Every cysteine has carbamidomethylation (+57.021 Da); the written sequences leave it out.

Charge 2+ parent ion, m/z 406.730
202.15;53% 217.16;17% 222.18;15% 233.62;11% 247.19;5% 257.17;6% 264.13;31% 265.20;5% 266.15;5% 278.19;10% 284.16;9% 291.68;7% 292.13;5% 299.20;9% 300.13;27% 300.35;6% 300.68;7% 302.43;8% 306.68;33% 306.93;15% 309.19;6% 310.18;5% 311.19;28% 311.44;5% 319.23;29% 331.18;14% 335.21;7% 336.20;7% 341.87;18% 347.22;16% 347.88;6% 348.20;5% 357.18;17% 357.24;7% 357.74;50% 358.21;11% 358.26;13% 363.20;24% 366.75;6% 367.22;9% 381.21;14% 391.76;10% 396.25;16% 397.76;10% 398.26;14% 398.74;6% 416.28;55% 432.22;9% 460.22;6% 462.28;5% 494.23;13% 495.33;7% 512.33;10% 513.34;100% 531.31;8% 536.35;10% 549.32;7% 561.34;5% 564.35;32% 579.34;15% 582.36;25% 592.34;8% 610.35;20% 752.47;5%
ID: K(+4.03)S(+79.97)PPPAK(+4.03) (0.99)
Elemental formula: C33H50[2H]8N9O12P
Calculated mass: 811.4445 Da
Share of listed intensity explained: 48%
Bond coverage: 4 of 6
From protein: NAD-dependent protein deacetylase sirtuin-2 (SIRT2, Q8IXJ6)
Fragment ions:
202.15;53%[b2-98] 217.16;17%[unassigned] 222.18;15%[y2] 233.62;11%[unassigned] 247.19;5%[unassigned] 257.17;6%[y5^2+] 264.13;31%[unassigned] 265.20;5%[unassigned] 266.15;5%[int PPA] 278.19;10%[unassigned] 284.16;9%[unassigned] 291.68;7%[y6-98^2+] 292.13;5%[unassigned] 299.20;9%[b3-98] 300.13;27%[b2] 300.35;6%[unassigned] 300.68;7%[unassigned] 302.43;8%[unassigned] 306.68;33%[unassigned] 306.93;15%[unassigned] 309.19;6%[unassigned] 310.18;5%[unassigned] 311.19;28%[unassigned] 311.44;5%[unassigned] 319.23;29%[y3] 331.18;14%[unassigned] 335.21;7%[unassigned] 336.20;7%[unassigned] 341.87;18%[unassigned] 347.22;16%[unassigned] 347.88;6%[unassigned] 348.20;5%[unassigned] 357.18;17%[unassigned] 357.24;7%[unassigned] 357.74;50%[precursor-98^2+] 358.21;11%[unassigned] 358.26;13%[unassigned] 363.20;24%[int PPPA] 366.75;6%[unassigned] 367.22;9%[unassigned] 381.21;14%[unassigned] 391.76;10%[unassigned] 396.25;16%[b4-98] 397.76;10%[unassigned] 398.26;14%[unassigned] 398.74;6%[unassigned] 416.28;55%[y4] 432.22;9%[unassigned] 460.22;6%[unassigned] 462.28;5%[unassigned] 494.23;13%[b4] 495.33;7%[unassigned] 512.33;10%[unassigned] 513.34;100%[y5] 531.31;8%[unassigned] 536.35;10%[unassigned] 549.32;7%[unassigned] 561.34;5%[unassigned] 564.35;32%[b6-98] 579.34;15%[unassigned] 582.36;25%[y6-98] 592.34;8%[unassigned] 610.35;20%[unassigned] 752.47;5%[unassigned]

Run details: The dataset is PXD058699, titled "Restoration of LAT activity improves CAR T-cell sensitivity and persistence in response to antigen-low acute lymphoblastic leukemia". Species sampled: Homo sapiens. Proteolysis: trypsin. Note that the data were acquired on Q Exactive HF-X with HCD fragmentation.